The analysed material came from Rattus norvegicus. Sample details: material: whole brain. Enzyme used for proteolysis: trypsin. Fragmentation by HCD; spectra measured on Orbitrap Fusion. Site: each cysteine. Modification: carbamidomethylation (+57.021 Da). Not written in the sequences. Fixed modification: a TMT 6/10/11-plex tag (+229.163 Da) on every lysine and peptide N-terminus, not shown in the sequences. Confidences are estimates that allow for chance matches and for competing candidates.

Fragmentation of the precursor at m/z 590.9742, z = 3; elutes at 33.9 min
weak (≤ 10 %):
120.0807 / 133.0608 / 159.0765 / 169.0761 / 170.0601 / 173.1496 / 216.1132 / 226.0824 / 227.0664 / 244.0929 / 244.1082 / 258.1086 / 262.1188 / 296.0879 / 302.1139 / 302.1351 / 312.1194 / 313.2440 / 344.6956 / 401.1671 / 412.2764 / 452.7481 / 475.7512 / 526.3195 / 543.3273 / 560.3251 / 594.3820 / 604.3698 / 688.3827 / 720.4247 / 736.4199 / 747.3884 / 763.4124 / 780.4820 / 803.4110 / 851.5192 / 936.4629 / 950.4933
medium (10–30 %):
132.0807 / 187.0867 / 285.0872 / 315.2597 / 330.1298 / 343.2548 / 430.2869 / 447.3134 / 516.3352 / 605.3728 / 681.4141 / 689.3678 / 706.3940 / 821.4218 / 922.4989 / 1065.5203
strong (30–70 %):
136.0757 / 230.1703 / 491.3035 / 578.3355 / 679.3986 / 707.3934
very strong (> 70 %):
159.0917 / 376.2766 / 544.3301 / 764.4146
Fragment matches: y1 376.28, y2 491.30, y3 578.34, y4 706.39, y5 821.42, b1 343.25, b2 430.29, b3 544.33, b4 707.39, b5 764.41, b6 950.49, b7 1065.52, y3-18 560.33, y4-18 688.38, y4-17 689.37, y4-18^2 344.70, y5-18 803.41, b2-18 412.28, b3-18 526.32, b5-17 747.39, a1 315.26, a3 516.34, a4 679.40, a5 736.42, a6 922.50, int. GW-28 216.11, int. DQ 244.09, int. GW 244.11, int. WD 302.11, immonium Y 136.08, immonium W 159.09, cleaved tag 230.17
Possible peptides:
1) ISNYGWDQSDK, 99%
Precursor mass error: +1.0 ppm
Intensity explained: 81%
Bond coverage: 10 of 10
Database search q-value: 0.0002
Protein: Calcyclin-binding protein (Cacybp, Q6AYK6)
Species: Rattus norvegicus
Precursor neutral mass: 1769.901 Da